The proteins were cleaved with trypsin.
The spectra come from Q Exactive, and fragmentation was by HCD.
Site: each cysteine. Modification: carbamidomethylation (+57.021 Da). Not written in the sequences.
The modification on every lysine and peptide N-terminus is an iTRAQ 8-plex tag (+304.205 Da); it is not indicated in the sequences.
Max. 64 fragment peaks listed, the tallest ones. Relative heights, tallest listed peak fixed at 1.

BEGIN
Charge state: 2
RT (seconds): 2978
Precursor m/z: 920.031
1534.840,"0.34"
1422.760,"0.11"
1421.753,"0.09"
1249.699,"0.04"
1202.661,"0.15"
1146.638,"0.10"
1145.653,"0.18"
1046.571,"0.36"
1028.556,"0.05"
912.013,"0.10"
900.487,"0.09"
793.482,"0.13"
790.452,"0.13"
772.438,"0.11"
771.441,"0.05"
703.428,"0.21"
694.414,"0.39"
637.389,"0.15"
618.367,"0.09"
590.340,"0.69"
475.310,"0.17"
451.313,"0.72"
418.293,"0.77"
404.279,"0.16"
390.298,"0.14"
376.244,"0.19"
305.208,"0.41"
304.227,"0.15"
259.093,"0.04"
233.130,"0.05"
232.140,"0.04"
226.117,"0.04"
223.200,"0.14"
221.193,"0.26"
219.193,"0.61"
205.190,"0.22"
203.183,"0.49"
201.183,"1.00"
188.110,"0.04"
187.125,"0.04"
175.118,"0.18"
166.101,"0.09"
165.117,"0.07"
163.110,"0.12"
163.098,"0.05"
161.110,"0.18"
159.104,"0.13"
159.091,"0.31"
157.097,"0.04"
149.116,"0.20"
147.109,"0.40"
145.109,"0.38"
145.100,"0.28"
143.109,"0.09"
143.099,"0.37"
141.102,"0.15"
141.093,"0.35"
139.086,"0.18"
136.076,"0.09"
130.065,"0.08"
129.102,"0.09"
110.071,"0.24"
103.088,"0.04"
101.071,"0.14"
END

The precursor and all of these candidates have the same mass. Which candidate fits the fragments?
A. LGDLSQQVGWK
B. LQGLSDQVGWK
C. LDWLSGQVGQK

LGDLSQQVGWK, candidate A.

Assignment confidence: 0.99
Annotation: 451.313 is y1 +K; 637.389 is y2 +W; 694.414 is y3 +G; 793.482 is y4 +V; 1249.699 is y8; 1421.753 is y10 +GD; 418.293 is b1 +L; 475.310 is b2 +G; 590.340 is b3 +D; 703.428 is b4 +L; 790.452 is b5 +S; 1046.571 is b7 +QQ; 1145.653 is b8 +V; 1202.661 is b9 +G; 772.438 is b5-18; 900.487 is b6-18; 1028.556 is b7-18; 390.298 is a1; 101.071 is immonium Q; 159.091 is immonium W; 305.208 is intact tag; 1422.760 is y10 13C